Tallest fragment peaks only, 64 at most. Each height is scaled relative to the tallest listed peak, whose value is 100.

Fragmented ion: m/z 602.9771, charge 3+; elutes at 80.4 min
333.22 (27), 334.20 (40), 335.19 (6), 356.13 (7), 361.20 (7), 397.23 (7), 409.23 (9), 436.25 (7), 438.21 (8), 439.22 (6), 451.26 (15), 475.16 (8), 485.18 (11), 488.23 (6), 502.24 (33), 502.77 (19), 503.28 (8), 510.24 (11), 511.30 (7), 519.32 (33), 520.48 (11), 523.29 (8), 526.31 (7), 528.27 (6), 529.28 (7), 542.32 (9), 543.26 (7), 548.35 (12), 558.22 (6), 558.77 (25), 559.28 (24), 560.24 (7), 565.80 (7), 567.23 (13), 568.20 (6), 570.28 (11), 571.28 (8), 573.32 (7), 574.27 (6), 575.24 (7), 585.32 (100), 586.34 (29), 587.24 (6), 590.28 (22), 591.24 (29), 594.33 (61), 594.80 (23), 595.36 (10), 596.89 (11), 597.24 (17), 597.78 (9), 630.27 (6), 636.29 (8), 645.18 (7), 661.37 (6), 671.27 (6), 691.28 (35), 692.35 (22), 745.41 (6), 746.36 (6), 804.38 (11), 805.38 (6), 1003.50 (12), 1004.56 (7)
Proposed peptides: {"(tmtpro)-TIPEEELTDNWR": 0.99}
PTMs: a TMTpro tag on the N-terminus; Monoisotopic mass: 1805.9120 Da; Share of listed intensity explained: 25%; Backbone bonds with an ion: 7 of 11; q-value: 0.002; From protein: Separin (ESPL1, Q14674); Position in protein: 1487-1498; Organism: Homo sapiens; Precursor neutral mass: 1805.909 Da
Annotated peaks: 361.20 is y_2; 475.16 is y_3; 502.24 is b_6²⁺; 519.32 is b_2; 520.48 is b_2 isotope; 558.77 is b_7²⁺; 590.28 is y_4; 597.24 is precursor-H2O³⁺; 691.28 is y_5; 745.41 is b_4; 804.38 is y_6; 805.38 is y_6 isotope; 1003.50 is b_6; 1004.56 is b_6 isotope

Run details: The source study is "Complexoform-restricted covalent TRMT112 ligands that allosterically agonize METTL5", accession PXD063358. organism=Homo sapiens. Conditions of this sample: strain: Ramos; material: cells; extract: streptavidin enrichment of probe-labelled proteins (protein-directed ABPP); method: TMT multiplex, MS3, Orbitrap; multiplexed conditions: DMSO or competitors FWG-1A, FWG-1B, FWG-2A, FWG-2B (50 µM, 3 h) followed by alkyne probes FWG-3A, FWG-3B, FWG-4A, FWG-4B (10 µM, 1 h); fraction: 04. Digestion was done with trypsin. Fragmentation was done with CID. Fragment tolerance: 0.5 m/z.